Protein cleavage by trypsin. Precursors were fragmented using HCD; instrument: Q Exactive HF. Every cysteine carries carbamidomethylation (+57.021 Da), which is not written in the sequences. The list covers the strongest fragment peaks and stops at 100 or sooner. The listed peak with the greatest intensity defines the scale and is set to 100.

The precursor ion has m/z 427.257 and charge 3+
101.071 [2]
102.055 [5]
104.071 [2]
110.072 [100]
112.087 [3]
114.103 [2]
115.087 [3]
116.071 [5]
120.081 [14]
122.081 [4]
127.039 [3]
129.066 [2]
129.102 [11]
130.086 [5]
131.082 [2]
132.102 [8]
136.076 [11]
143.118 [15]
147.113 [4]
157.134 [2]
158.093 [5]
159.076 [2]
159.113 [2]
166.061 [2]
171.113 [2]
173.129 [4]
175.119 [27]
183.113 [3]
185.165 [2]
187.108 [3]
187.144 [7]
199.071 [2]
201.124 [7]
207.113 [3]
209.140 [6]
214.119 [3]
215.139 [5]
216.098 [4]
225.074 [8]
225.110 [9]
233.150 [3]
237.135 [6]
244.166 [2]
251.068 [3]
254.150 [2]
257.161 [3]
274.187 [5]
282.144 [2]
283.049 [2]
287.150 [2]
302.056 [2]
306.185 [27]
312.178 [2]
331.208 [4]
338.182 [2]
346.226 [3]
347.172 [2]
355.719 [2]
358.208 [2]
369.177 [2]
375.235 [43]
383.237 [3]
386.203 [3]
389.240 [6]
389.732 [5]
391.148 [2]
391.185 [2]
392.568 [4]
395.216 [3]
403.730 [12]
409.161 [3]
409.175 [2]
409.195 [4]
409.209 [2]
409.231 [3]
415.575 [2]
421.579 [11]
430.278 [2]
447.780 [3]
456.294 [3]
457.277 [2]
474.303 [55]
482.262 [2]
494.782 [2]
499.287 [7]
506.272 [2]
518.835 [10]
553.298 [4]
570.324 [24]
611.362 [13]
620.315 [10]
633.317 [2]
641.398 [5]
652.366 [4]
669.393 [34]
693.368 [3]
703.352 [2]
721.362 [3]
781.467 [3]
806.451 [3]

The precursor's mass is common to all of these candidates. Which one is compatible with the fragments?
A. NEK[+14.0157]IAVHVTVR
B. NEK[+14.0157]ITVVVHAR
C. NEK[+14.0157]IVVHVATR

(A)
b and y ions that find a matching peak: 16 for A, 6 for B and 6 for C.

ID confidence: 0.90
Fragment annotation: 175.119 -> y(1), 274.187 -> y(2), 375.235 -> y(3), 474.303 -> y(4), 611.362 -> y(5), 306.185 -> y(5)++, 355.719 -> y(6)++, 781.467 -> y(7), 447.780 -> y(8)++, 518.835 -> y(9)++, 346.226 -> y(9)+++, 389.240 -> y(10)+++, 386.203 -> b(3), 499.287 -> b(4), 570.324 -> b(5), 669.393 -> b(6), 806.451 -> b(7), 403.730 -> b(7)++, 158.093 -> y(1)-NH3, 257.161 -> y(2)-NH3, 456.294 -> y(4)-H2O, 457.277 -> y(4)-NH3, 369.177 -> b(3)-NH3, 482.262 -> b(4)-NH3, 553.298 -> b(5)-NH3, 652.366 -> b(6)-NH3, 395.216 -> b(7)-NH3++, 494.782 -> b(9)-H2O++, 216.098 -> a(2), 358.208 -> a(3), 641.398 -> a(6), 421.579 -> precursor-NH3+++, 143.118 -> int. AV-CO, 171.113 -> int. AV, 173.129 -> int. VT-CO, 183.113 -> int. VT-H2O, 201.124 -> int. VT, 209.140 -> int. VH-CO, 237.135 -> int. VH, 338.182 -> int. HVT, 102.055 -> imm. E, 110.072 -> imm. H, 112.087 -> imm. R-NH3